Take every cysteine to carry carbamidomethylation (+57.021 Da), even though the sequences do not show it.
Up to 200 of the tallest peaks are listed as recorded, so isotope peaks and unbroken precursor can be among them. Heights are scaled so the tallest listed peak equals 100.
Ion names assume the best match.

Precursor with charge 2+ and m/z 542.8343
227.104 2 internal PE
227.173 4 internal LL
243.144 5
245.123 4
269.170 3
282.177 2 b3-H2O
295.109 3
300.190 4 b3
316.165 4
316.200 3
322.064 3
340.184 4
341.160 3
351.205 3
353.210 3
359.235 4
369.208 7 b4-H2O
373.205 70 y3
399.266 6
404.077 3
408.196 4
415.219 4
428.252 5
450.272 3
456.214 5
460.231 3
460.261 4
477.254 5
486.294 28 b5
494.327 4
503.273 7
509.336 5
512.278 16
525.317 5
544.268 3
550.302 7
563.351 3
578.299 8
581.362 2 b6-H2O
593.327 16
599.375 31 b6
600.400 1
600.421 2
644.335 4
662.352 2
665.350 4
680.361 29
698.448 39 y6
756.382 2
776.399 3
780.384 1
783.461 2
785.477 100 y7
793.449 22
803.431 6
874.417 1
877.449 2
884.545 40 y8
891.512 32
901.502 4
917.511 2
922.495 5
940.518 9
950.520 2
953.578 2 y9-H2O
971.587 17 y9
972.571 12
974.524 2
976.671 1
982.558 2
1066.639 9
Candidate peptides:
- LSVSVLLPEK (99%)
Modifications: none
Calculated mass: 1083.6540 Da
Bonds covered: 7 of 9
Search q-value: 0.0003
Species: Homo sapiens
Termini: one end was not made by the enzyme
Residues the ladder does not order: P8-K10

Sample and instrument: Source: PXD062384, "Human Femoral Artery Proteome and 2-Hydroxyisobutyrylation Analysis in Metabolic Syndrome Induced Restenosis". Species: Homo sapiens. Protein digestion was performed with trypsin. Mass spectrometer used: timsTOF Pro. Multiply charged fragments may be listed at their singly charged m/z, since the data were charge-deconvoluted.